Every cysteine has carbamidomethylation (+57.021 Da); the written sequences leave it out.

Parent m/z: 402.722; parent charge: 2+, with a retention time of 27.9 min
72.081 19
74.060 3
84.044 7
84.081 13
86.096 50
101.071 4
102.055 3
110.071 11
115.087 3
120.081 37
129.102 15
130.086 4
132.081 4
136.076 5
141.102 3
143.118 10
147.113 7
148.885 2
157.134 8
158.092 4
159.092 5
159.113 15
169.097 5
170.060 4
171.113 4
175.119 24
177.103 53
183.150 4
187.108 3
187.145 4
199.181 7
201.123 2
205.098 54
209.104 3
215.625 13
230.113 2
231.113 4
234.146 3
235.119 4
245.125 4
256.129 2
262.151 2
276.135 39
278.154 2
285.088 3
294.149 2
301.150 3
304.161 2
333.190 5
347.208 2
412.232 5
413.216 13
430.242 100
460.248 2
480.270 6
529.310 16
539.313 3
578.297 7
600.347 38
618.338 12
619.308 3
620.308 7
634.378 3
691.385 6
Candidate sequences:
- GFAVPASR, 99%
Modified residues: none
Theoretical neutral mass: 803.4290 Da
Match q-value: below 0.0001
Taxon: Toxoplasma gondii
Observed mass: 803.429 Da
Marked peaks:
72.081 19 Imm-V
74.060 3 unassigned
84.044 7 unassigned
84.081 13 unassigned
86.096 50 unassigned
101.071 4 unassigned
102.055 3 unassigned
110.071 11 unassigned
115.087 3 unassigned
120.081 37 Imm-F
129.102 15 unassigned
130.086 4 unassigned
132.081 4 unassigned
136.076 5 unassigned
141.102 3 int. PA-CO
143.118 10 int. AV-CO
147.113 7 unassigned
148.885 2 unassigned
157.134 8 unassigned
158.092 4 y(1)-NH3
159.092 5 unassigned
159.113 15 unassigned
169.097 5 int. PA
170.060 4 unassigned
171.113 4 int. AV
175.119 24 y(1)
177.103 53 a(2)
183.150 4 unassigned
187.108 3 unassigned
187.145 4 unassigned
199.181 7 unassigned
201.123 2 unassigned
205.098 54 b(2)
209.104 3 unassigned
215.625 13 y(4)^2
230.113 2 unassigned
231.113 4 unassigned
234.146 3 unassigned
235.119 4 unassigned
245.125 4 y(2)-NH3
256.129 2 int. PAS
262.151 2 y(2)
276.135 39 b(3)
278.154 2 unassigned
285.088 3 unassigned
294.149 2 unassigned
301.150 3 unassigned
304.161 2 unassigned
333.190 5 y(3)
347.208 2 unassigned
412.232 5 y(4)-H2O
413.216 13 y(4)-NH3
430.242 100 y(4)
460.248 2 unassigned
480.270 6 unassigned
529.310 16 y(5)
539.313 3 unassigned
578.297 7 unassigned
600.347 38 y(6)
618.338 12 unassigned
619.308 3 unassigned
620.308 7 unassigned
634.378 3 unassigned
691.385 6 unassigned

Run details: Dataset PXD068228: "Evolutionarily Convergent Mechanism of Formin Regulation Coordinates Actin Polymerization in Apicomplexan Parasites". Species: Toxoplasma gondii ME49. The sample was digested using trypsin. For these measurements the instrument was Orbitrap Eclipse.